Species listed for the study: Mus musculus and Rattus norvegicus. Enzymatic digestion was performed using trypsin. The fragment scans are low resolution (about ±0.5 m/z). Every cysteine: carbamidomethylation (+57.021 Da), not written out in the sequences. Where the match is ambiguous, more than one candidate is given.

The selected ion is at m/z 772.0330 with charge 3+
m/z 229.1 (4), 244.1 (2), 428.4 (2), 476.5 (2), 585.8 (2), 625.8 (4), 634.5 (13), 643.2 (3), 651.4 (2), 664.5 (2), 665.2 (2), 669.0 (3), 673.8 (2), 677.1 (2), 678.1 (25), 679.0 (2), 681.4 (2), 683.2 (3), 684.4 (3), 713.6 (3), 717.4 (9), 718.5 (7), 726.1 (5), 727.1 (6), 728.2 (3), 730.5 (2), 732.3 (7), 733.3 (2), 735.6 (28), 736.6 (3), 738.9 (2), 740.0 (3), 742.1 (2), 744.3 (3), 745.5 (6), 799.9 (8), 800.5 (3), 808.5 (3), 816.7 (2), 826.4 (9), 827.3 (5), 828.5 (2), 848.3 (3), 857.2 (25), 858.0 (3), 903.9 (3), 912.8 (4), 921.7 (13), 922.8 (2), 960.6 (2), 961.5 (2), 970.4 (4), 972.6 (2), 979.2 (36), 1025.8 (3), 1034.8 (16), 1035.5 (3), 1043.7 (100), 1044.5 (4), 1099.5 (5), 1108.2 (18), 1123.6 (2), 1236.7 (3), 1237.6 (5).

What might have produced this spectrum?
VEEDENEDSPSNQKWVLAPK 0.99

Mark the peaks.
428.4 y4; 713.6 y6; 585.8 y10^2+; 634.5 y11^2+; 678.1 y12^2+; 735.6 y13^2+; 799.9 y14^2+; 857.2 y15^2+; 921.7 y16^2+; 979.2 y17^2+; 1043.7 y18^2+; 1108.2 y19^2+; 229.1 b2; 1034.8 y18-H2O^2+

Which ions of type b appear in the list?
b2.